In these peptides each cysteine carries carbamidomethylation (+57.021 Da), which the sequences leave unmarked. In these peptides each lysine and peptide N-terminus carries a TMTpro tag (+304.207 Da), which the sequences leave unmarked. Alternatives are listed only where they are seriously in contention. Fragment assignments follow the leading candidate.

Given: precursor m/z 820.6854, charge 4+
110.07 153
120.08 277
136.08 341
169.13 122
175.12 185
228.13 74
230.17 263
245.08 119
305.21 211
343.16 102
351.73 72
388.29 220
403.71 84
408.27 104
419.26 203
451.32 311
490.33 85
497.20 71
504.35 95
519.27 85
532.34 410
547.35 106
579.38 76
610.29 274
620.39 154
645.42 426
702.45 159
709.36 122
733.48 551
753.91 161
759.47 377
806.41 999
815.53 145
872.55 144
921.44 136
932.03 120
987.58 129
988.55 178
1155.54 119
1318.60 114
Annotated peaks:
y1: 175.12
y5: 610.29
y6: 709.36
y7: 806.41
y7^2: 403.71
y8: 921.44
y10: 1155.54
y11: 1318.60
b1: 419.26
b2: 532.34
b3: 645.42
b4: 702.45
b5: 759.47
b6: 872.55
b7: 987.58
b13^2: 932.03
a2: 504.35
int. IGG: 228.13
int. DE: 245.08
int. GGLD: 343.16
int. GK: 490.33
int. GKG: 547.35
imm. F: 120.08
imm. Y: 136.08
cleaved tag: 305.21
Sequence: NIIGGLDEEGKGAVYSFDPVGSYQR
Estimated confidence: 99%
Modifications: only the fixed ones
Monoisotopic mass: 3278.7069 Da
Error: +1.7 ppm
Intensity explained: 67%
Bond coverage: 15 of 24
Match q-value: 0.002
From protein: Proteasome subunit beta type-1 (PSMB1, P20618)
Location: 136-160
Protein's organism: Homo sapiens
Cleavage: one end was not made by the enzyme
Order not fixed by the main ion series: E8-A13, S16-F17, G21-Q24

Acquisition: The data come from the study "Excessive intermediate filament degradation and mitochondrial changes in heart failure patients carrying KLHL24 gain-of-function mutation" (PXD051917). The sample was taken from Homo sapiens. The sample was digested using trypsin. Instrument: Orbitrap Exploris 480 (fragmentation by HCD).